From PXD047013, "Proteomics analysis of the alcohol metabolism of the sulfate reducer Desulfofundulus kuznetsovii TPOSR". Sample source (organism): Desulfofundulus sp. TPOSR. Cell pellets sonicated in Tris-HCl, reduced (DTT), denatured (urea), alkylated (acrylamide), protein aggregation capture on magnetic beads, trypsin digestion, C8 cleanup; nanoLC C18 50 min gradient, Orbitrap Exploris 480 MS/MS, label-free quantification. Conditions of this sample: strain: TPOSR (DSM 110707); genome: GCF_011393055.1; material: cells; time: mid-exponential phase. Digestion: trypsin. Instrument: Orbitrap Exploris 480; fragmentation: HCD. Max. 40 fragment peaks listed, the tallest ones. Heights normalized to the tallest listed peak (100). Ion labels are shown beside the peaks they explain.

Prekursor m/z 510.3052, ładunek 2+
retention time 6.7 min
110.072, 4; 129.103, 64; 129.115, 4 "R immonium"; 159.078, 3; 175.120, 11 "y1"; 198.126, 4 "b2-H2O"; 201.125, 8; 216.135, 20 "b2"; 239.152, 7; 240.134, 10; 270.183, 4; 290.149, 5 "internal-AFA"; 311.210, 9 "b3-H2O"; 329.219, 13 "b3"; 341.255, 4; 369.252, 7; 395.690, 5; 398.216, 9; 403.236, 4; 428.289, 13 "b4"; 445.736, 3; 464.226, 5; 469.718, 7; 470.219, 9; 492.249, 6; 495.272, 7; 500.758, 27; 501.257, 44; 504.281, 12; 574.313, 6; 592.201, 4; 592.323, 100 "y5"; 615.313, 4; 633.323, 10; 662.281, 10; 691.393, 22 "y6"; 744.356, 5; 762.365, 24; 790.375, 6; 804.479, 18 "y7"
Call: KSLVQAFAR
Probability correct: 0.25
Could also be: n/a
Precursor neutral mass: 1018.596 Da